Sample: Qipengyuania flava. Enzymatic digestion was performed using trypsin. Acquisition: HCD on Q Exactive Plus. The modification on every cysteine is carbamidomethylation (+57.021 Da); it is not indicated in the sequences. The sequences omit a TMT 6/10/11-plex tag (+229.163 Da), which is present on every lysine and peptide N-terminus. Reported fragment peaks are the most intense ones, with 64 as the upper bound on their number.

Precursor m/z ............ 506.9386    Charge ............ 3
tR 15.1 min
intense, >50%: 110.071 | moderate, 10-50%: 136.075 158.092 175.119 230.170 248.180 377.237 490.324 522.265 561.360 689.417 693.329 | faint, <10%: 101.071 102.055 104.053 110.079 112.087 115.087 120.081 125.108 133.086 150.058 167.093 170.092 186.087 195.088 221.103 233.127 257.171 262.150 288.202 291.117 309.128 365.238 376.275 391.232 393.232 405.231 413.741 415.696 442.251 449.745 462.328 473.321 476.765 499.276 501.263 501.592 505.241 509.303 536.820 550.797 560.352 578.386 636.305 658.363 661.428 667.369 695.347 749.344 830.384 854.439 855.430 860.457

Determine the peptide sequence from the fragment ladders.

In neutral form, the 3+ precursor at m/z 506.9386 has a mass of 1517.794 Da.

y series, read from the C-terminus, beginning at water plus a proton (19.018):
y1 175.119: +156.101 = R
y2 262.150: +87.031 = S
y4 522.265: +260.115 = a gap that could be L/I + M(+15.99), or P + Y
y5 636.305: +114.040 = N
y6 693.329: +57.024 = G
y7 830.384: +137.055 = H
Difference between MH+ and the last y ion: 688.42 = a stretch that the mass alone does not identify

We read the b series from the N-terminus, starting from a proton (1.007):
b1 377.237: +376.230 = F with the terminal +229.16
b2 490.324: +113.087 = L/I
b3 561.360: +71.036 = A
b4 689.417: +128.057 = Q

These singly charged ions give only part of the sequence: FLAQHGN[gap 260.115]SR. Read L as L or I.

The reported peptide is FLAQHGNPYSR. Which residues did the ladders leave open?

PY accounts for the 260.115 gap (calc. 260.116).
The whole peptide comes to 1517.794 Da, against 1517.794 measured.

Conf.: 99%
Fragment assignments:
immonium H 110.071
y6 693.329
b4 689.417
b3 561.360
y4 522.265
whole tag 230.170
b2 490.324
y1 175.119
immonium Y 136.075
y1-NH3 158.092
b1 377.237
y5 636.305
immonium Q 101.071
y7 830.384
b6++ 442.251
immonium F 120.081
y7++ 415.696
b5++ 413.741
internal HG-CO 167.093
internal HG 195.088
y4-NH3 505.241
y2 262.150
a2 462.328
parent-NH3+++ 501.263
b5-NH3++ 405.231
b7++ 499.276
immonium R-NH3 112.087
internal HGN 309.128